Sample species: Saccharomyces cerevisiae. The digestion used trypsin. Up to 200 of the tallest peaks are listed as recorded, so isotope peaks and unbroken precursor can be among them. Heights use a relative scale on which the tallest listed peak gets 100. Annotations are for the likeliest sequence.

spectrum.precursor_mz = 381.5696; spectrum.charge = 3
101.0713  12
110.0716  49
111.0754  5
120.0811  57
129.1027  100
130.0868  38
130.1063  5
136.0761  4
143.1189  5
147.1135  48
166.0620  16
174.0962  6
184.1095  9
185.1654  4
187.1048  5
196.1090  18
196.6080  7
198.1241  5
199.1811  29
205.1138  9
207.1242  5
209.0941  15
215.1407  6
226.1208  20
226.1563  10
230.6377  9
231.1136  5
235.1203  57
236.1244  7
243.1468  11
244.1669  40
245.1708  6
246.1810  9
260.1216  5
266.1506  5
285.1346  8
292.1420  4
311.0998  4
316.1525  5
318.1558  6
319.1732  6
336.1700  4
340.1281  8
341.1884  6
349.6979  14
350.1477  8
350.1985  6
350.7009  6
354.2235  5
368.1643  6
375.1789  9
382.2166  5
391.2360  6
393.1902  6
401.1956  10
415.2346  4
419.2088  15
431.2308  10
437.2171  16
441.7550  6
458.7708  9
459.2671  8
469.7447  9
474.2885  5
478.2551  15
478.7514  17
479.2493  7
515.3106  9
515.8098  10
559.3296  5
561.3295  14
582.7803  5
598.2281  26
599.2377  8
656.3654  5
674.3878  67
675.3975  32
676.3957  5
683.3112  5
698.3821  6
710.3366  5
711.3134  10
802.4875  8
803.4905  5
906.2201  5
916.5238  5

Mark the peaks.
147.1135 y1 +K, 244.1669 y2 +P, 391.2360 y3 +F, 674.3878 y6 +PSV, 802.4875 y7 +K, 916.5238 y8 +N, 458.7708 y8^2, 515.3106 y9^2 +L, 129.1027 y1-H2O, 130.0868 y1-NH3, 559.3296 y5-H2O, 226.1563 b4-H2O^2, 441.7550 b8-NH3^2, 199.1811 a2, 431.2308 internal PSVF, 120.0811 immonium F, 130.1063 y1-H2O isotope, 245.1708 y2 isotope, 515.8098 y9^2 isotope, 675.3975 y6 isotope, 676.3957 y6 2nd isotope, 803.4905 y7 isotope

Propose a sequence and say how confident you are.
LLNKPSVFPK [99%]

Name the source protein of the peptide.
Large ribosomal subunit protein mL60 (MRPL31, P14063), residues 80 to 89.

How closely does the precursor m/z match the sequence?
Theoretical m/z = 381.5693, thus error = +0.9 ppm.

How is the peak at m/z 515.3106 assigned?
The peak at m/z 515.3106 comes from y9^2, that is, the last 9 residues (LNKPSVFPK), charge 2+.

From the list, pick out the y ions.
y1, y2, y3, y6, y7, y8 and y9.